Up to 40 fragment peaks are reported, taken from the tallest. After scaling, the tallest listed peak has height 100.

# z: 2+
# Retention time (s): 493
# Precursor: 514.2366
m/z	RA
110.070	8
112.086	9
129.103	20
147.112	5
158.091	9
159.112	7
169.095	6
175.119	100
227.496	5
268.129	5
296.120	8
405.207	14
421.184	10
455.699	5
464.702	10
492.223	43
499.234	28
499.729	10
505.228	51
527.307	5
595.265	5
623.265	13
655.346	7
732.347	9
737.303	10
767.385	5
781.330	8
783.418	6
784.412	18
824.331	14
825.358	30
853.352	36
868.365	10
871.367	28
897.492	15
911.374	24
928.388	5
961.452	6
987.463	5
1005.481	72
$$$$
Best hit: none found
Neutral mass: 1026.459 Da

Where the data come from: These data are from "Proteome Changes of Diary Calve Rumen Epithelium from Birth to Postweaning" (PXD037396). The sample under study is from Bos taurus. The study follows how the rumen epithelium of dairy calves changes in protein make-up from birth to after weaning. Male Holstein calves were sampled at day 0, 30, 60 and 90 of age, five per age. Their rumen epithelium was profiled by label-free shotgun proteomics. Sample conditions: strain: Holstein; material: rumen epithelium. Digest: trypsin. Instrument used: Q Exactive HF. Fragmentation used: HCD.